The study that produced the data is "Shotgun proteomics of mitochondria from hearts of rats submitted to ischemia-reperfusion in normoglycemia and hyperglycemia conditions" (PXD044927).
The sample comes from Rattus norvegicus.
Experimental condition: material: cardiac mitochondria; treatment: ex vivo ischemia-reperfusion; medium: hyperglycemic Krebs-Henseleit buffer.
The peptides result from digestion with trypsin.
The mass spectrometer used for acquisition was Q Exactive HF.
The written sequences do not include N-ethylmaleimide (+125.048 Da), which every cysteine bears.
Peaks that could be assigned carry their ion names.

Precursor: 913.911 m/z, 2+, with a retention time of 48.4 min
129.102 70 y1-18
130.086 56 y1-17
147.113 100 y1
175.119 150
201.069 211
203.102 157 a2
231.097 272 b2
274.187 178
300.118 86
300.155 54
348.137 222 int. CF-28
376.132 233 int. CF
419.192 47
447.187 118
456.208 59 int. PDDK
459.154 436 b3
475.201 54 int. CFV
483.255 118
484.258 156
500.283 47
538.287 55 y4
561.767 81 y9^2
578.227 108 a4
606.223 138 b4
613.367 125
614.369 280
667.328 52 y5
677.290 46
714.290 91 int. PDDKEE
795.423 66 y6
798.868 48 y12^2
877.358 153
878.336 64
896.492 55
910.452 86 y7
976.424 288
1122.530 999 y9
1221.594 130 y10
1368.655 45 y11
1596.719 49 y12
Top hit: TECFVPDDKEEYVK, probability 0.99
PTMs: only the fixed ones; Formula: C81H119N17O29S; Matched intensity: 62%; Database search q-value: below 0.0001; Measured neutral mass: 1825.807 Da